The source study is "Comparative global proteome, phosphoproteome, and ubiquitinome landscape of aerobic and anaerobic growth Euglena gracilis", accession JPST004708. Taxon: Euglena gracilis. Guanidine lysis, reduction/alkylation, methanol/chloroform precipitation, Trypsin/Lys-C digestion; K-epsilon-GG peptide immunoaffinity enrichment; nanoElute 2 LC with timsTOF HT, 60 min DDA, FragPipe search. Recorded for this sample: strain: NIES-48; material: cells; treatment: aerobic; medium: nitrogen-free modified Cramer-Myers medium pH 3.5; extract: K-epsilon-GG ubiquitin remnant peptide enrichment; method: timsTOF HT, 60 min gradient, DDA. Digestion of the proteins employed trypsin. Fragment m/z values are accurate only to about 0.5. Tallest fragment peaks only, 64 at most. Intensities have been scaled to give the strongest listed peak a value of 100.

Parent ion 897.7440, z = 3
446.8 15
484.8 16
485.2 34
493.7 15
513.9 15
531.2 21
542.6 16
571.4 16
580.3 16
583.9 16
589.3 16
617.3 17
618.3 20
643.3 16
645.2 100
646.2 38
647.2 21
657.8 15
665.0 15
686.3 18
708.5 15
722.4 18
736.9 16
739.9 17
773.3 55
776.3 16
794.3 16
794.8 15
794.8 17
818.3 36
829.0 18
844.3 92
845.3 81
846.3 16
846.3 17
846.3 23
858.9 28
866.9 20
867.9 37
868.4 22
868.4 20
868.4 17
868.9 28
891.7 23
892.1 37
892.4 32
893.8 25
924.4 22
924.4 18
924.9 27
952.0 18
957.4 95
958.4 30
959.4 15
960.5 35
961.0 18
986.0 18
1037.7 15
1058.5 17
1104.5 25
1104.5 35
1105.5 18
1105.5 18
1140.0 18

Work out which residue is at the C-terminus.
It is arginine (R).

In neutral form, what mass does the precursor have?
The m/z less the proton mass (1.00728), all multiplied by 3, is 2690.210 Da.

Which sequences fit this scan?
EDANTK(+114.04)SVVDGTGAQFIAQC(+57.02)YM(+15.99)R
Reliability: 99%

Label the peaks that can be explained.
y3+ 485.2; y4+ 645.2; y6+ 844.3; y7+ 957.4; y8+ 1104.5; y15++ 866.9; b5+ 531.2; b9+ 1058.5; b15++ 794.8; b16++ 867.9; b17++ 924.9; y5+ or b6+ 773.3; prec-H2O+++ 892.1; y4+ iso1 646.2; y7+ iso1 958.4; y8+ iso1 1105.5